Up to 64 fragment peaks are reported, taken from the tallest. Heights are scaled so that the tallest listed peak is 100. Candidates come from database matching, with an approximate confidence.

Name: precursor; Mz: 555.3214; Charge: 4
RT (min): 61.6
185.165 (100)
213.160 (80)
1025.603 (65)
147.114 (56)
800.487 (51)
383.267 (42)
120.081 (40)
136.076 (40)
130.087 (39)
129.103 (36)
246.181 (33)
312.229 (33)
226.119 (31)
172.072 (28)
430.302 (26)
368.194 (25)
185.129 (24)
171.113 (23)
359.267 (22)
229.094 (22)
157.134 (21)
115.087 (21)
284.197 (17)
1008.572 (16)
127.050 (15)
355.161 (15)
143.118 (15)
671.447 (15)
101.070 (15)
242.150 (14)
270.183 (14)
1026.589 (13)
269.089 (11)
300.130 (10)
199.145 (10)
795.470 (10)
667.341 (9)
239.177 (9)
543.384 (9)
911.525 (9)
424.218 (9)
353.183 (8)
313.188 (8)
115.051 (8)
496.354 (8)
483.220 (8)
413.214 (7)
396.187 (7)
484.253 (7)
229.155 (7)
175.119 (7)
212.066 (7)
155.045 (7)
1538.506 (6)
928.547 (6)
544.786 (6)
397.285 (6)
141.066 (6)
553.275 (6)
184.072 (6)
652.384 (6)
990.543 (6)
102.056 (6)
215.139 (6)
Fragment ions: a(2) at 185.165; b(2) at 213.160; y(9) at 1025.603; y(1) at 147.114; y(7) at 800.487; b(4) at 383.267; y(1)-NH3 at 130.087; y(1)-H2O at 129.103; y(2) at 246.181; b(3) at 312.229; PQ internal at 226.119; GN internal at 172.072; y(4) at 430.302; AL internal at 185.129; VA internal at 171.113; y(3) at 359.267; NN internal at 229.094; AL-CO internal at 157.134; VAL internal at 284.197; y(9)-NH3 at 1008.572; PQE internal at 355.161; VA-CO internal at 143.118; y(6) at 671.447; Q immonium at 101.070; QL internal at 242.150; VVA internal at 270.183; GGNA internal at 300.130; VV internal at 199.145; b(9) at 795.470; PQEQLA internal at 667.341; y(5) at 543.384; y(8)-NH3 at 911.525; QLA internal at 313.188; GG internal at 115.051; b(5) at 496.354; PQEQ internal at 483.220; y(2)-NH3 at 229.155; y(8) at 928.547; LALV internal at 397.285; E immonium at 102.056
Best candidate: IVVALGGNALGNNPQEQLALVK
Est. probability: 99%
Other candidates: nothing close
Elemental formula: C98H168N28O30
Calculated monoisotopic mass: 2217.2481 Da
Precursor mass error: +3.8 ppm
Share of listed intensity explained: 77%
Bond coverage: 14 of 21
Protein: Carbamate kinase (HMPREF9195_01152, A0AA87TGI9)
Protein positions: 6-27
Neutral mass: 2217.256 Da
Order not shown by the fragments: I1-V2, G6-A9, L10-N13

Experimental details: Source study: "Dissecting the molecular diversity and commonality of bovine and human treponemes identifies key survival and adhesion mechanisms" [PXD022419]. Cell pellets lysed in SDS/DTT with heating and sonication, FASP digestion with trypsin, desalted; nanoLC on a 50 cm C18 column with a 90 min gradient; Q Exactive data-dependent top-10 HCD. Conditions of this sample: material: cell pellet. The enzyme used for digestion was trypsin. The instrument was Q Exactive.